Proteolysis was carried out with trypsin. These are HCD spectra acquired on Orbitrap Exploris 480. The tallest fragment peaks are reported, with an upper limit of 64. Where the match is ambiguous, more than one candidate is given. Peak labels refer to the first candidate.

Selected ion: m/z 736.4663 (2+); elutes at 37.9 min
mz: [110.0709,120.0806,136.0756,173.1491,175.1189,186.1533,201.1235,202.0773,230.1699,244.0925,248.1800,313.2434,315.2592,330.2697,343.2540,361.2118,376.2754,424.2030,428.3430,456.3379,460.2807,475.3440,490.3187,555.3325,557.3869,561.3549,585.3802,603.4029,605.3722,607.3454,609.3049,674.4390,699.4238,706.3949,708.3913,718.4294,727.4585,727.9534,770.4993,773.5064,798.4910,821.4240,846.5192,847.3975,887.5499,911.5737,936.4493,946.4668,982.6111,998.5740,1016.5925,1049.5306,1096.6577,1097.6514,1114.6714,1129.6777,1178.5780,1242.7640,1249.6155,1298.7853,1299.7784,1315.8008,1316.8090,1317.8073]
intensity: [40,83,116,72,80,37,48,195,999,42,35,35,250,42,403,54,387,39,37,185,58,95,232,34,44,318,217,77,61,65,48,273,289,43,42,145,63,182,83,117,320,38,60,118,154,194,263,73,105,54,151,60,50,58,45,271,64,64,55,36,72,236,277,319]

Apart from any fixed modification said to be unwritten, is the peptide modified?
Yes, as follows: a TMT 6/10/11-plex tag on the N-terminus and a TMT 6/10/11-plex tag on K9.

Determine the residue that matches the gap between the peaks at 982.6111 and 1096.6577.
Delta = 114.0466; match: asparagine (N) (residue mass 114.0429).

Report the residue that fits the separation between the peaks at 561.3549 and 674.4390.
The residue matching the gap of 113.0841 is leucine or isoleucine (L/I), residue mass 113.0841.

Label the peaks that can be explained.
230.17 [whole tag], 244.09 [int EN], 315.26 [a1], 343.25 [b1], 376.28 [y1], 428.34 [a2], 456.34 [b2], 490.32 [y2], 557.39 [a3], 561.35 [y3], 585.38 [b3], 674.44 [y4], 699.42 [b4], 727.46 [prec-H2O++], 727.95 [prec-NH3++], 770.50 [a5], 773.51 [y5], 798.49 [b5], 887.55 [y6], 911.57 [b6], 982.61 [b7], 998.57 [y7-H2O], 1016.59 [y7], 1096.66 [b8], 1097.65 [b8 13C], 1129.68 [y8]

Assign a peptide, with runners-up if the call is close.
{"[+229.1629]-ILENVIANK[+229.1629]": "99%"}

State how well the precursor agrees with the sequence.
Referenced to the computed m/z of 736.4661, the error is +0.3 ppm.

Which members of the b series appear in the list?
b1, b2, b3, b4, b5, b6, b7 and b8.